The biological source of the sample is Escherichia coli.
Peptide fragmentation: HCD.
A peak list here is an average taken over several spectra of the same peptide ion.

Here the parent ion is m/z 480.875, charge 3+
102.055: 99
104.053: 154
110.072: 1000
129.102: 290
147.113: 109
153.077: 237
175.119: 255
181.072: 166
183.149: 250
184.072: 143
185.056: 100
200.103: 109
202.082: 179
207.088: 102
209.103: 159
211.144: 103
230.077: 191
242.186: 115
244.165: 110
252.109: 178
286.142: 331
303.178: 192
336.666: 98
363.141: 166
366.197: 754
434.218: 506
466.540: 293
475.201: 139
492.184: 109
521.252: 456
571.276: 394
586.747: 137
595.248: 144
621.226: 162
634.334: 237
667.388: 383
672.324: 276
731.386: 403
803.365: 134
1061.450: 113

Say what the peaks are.
* 110.072 = imm(H)
* 434.218 = y3
* 571.276 = y4
* 286.142 = y4++
* 672.324 = y5
* 175.119 = y1
* 153.077 = a1
* 303.178 = y2
* 252.109 = b2
* 363.141 = b3-NH3
* 181.072 = b1
* 621.226 = b5-NH3
* 104.053 = imm(M)
* 475.201 = p-NH3+++
* 586.747 = y9-NH3++
* 803.365 = y6
* 1061.450 = y8
* 200.103 = AQ internal
* 492.184 = b4-NH3
* 102.055 = imm(E)
* 336.666 = y5++

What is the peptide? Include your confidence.
[Carbamyl]-HAQEEMTHMQR 0.99

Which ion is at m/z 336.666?
The ion at m/z 336.666 is y5++, corresponding to the last 5 residues (THMQR), charge 2+.